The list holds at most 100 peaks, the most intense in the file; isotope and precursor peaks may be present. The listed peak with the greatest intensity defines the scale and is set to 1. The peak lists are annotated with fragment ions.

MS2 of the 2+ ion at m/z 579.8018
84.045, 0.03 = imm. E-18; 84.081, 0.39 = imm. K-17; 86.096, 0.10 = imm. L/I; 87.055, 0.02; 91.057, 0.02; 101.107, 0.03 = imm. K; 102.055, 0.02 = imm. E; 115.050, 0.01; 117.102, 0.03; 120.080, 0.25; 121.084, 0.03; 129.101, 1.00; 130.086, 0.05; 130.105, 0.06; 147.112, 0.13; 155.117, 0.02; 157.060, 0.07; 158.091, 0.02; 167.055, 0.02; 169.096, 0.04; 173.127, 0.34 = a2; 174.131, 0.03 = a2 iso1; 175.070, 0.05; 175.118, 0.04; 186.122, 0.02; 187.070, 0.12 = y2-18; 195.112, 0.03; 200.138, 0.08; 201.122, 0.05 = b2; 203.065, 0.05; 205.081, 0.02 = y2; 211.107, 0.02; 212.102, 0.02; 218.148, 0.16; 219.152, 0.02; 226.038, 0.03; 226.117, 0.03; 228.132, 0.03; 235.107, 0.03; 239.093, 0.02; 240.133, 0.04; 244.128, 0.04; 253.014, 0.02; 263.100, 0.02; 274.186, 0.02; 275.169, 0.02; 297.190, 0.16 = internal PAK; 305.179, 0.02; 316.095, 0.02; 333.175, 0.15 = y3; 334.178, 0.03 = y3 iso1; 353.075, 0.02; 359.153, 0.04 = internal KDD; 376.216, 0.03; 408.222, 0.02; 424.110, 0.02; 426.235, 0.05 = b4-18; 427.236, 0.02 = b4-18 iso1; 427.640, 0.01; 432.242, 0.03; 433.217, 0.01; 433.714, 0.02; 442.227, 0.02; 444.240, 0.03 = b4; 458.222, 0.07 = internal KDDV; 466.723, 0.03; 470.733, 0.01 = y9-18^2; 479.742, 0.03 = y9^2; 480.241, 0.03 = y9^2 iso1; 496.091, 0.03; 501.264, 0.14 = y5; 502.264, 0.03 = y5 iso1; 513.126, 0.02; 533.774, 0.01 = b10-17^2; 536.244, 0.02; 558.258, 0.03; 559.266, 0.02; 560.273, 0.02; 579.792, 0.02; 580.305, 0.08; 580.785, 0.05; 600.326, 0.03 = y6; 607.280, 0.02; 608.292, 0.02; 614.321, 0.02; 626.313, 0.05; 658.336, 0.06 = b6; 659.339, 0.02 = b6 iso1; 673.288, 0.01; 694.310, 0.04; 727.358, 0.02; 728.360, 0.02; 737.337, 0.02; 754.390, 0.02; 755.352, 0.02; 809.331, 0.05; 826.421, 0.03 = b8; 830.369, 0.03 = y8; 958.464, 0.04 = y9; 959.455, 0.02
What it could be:
* SIKDDVPAKEG 99%
Mods: none
Formula: C49H83N13O19
Share of listed intensity explained: 39%
Bond coverage: 7 of 10
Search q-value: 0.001
Protein match: Daunorubicin/doxorubicin resistance ATP-binding protein DrrA (drrA, A0A0K2G7I3)
Residues: 312-322
Organism: Nitrospira moscoviensis
Measured neutral mass: 1157.589 Da

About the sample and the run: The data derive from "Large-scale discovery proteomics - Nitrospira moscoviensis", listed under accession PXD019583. The sample was prepared from Nitrospira moscoviensis. Protease used: trypsin. Recorded on Q Exactive.